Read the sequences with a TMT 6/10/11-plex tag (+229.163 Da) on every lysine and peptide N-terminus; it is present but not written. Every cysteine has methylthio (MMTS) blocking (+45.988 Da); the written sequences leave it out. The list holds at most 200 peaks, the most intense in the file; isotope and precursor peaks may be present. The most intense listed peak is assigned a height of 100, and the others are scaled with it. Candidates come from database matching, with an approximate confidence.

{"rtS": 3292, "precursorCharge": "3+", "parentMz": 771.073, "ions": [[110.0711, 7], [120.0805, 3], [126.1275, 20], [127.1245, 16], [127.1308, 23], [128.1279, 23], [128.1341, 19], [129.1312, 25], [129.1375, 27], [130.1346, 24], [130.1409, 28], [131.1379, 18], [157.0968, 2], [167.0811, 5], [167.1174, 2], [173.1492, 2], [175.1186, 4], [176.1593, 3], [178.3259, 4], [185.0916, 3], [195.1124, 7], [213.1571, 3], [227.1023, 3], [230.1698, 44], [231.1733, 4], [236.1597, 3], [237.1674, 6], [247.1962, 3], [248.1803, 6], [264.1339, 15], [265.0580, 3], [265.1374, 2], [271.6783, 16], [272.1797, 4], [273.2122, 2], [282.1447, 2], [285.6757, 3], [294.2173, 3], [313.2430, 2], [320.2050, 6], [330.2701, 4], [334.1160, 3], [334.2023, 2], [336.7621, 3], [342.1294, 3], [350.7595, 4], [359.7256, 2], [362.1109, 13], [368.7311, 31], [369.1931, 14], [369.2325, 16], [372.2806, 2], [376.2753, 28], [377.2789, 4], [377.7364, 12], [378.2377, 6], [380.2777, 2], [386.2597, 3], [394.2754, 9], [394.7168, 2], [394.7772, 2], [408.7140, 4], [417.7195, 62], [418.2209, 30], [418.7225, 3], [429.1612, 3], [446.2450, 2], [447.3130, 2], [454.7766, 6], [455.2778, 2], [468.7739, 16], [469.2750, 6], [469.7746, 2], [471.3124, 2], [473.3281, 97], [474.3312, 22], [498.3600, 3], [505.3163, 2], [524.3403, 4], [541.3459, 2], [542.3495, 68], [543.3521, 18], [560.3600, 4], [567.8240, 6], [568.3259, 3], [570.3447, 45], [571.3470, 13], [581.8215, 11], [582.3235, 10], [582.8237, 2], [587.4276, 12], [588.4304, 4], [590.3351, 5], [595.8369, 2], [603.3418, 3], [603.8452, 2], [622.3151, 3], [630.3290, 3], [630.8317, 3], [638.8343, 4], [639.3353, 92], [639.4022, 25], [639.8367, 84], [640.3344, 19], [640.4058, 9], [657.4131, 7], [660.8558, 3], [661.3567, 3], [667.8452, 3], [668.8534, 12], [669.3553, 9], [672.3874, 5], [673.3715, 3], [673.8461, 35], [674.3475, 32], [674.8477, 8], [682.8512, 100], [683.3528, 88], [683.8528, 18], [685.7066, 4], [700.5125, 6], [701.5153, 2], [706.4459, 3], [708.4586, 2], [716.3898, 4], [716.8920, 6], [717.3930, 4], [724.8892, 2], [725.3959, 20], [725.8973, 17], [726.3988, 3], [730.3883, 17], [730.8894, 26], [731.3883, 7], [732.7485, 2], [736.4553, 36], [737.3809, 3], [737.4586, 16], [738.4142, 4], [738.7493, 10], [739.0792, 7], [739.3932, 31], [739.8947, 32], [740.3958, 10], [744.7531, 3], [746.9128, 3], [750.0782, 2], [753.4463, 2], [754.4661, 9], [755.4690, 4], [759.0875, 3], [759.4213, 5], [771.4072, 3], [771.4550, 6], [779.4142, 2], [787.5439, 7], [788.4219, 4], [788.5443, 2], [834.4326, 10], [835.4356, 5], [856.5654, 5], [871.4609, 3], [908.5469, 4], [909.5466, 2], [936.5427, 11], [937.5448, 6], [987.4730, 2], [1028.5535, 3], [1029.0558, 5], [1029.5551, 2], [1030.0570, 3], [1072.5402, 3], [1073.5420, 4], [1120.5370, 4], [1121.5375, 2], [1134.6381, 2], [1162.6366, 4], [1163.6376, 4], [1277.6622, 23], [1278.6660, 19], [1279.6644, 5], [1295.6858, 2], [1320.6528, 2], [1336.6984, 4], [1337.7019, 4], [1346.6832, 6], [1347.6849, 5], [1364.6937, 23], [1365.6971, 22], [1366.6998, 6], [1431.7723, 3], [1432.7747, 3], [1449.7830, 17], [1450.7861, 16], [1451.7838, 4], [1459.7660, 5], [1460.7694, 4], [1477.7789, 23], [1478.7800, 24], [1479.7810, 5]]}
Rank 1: KLSCPEDSLPPS[Phospho]PK
Assignment confidence: 99%
Lower-ranked matches: none
Modifications: phosphorylation on S12; Monoisotopic mass: 2310.1973 Da; Explained intensity: 81%; Bonds covered: 11 of 13; Source protein: Transforming, acidic coiled-coil containing protein 2 (Tacc2, E9Q8T1); Residues: 774-787
Assigned peaks: 126.1275 is tag reporter, 127.1245 is tag reporter, 127.1308 is tag reporter, 128.1279 is tag reporter, 128.1341 is tag reporter, 129.1312 is tag reporter, 129.1375 is tag reporter, 130.1346 is tag reporter, 130.1409 is tag reporter, 131.1379 is tag reporter, 167.1174 is internal PP-CO, 195.1124 is internal PP, 227.1023 is internal PE, 230.1698 is tag ion, 231.1733 is tag ion M+1, 237.1674 is y2^2, 265.0580 is internal PS[Phospho], 271.6783 is y3-H3PO4^2, 272.1797 is y3-H3PO4^2 M+1, 294.2173 is b1^2, 320.2050 is y4-H3PO4^2, 342.1294 is internal PED, 350.7595 is b2^2, 362.1109 is internal PPS[Phospho], 368.7311 is y5-H3PO4^2, 369.1931 is y4^2, 369.2325 is y5-H3PO4^2 M+1, 376.2753 is y1, 377.2789 is y1 M+1, 394.2754 is b3^2, 394.7772 is b3^2 M+1, 408.7140 is y5-H2O^2, 417.7195 is y5^2, 418.2209 is y5^2 M+1, 418.7225 is y5^2 M+2, 429.1612 is internal PEDS, 468.7739 is b4^2, 469.2750 is b4^2 M+1, 469.7746 is b4^2 M+2, 473.3281 is y2, 474.3312 is y2 M+1, 542.3495 is y3-H3PO4, 543.3521 is y3-H3PO4 M+1, 581.8215 is b6^2, 582.3235 is b6^2 M+1, 582.8237 is b6^2 M+2, 587.4276 is b1, 588.4304 is b1 M+1, 622.3151 is y3-H2O, 630.3290 is b7-H2O^2, 630.8317 is b7-H2O^2 M+1, 639.3353 is b7^2, 639.4022 is y4-H3PO4, 639.8367 is b7^2 M+1, 640.3344 is b7^2 M+2, 640.4058 is y4-H3PO4 M+1, 673.8461 is b8-H2O^2, 674.3475 is b8-H2O^2 M+1, 674.8477 is b8-H2O^2 M+2, 682.8512 is b8^2, 683.3528 is b8^2 M+1, 683.8528 is b8^2 M+2, 700.5125 is b2, 701.5153 is b2 M+1, 730.3883 is b9-H2O^2, 730.8894 is b9-H2O^2 M+1, 731.3883 is b9-H2O^2 M+2, 736.4553 is y5-H3PO4, 737.3809 is y4, 737.4586 is y5-H3PO4 M+1, 738.4142 is parent-H3PO4^3, 738.7493 is parent-H3PO4^3 M+1, 739.0792 is parent-H3PO4^3 M+2, 739.3932 is b9^2, 739.8947 is b9^2 M+1, 740.3958 is b9^2 M+2, 787.5439 is b3, 788.5443 is b3 M+1, 834.4326 is y5, 835.4356 is y5 M+1, 908.5469 is a4, 909.5466 is a4 M+1, 936.5427 is b4, 937.5448 is b4 M+1, 1134.6381 is a6, 1162.6366 is b6, 1163.6376 is b6 M+1, 1277.6622 is b7, 1278.6660 is b7 M+1, 1279.6644 is b7 M+2, 1336.6984 is a8, 1337.7019 is a8 M+1, 1346.6832 is b8-H2O, 1347.6849 is b8-H2O M+1, 1364.6937 is b8, 1365.6971 is b8 M+1, 1366.6998 is b8 M+2, 1449.7830 is a9, 1450.7861 is a9 M+1, 1451.7838 is a9 M+2, 1459.7660 is b9-H2O, 1460.7694 is b9-H2O M+1, 1477.7789 is b9, 1478.7800 is b9 M+1, 1479.7810 is b9 M+2

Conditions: The sample originates from Mus musculus. Conditions of this sample: strain: C57BL/6J; material: quadriceps muscle; extract: TiO2 phosphopeptide enrichment (acetyl-lysine flow-through); sex: female; mixed groups: young, aged, aged + Corylin, pooled reference. Protein cleavage by trypsin. Instrument used: Orbitrap Fusion Lumos.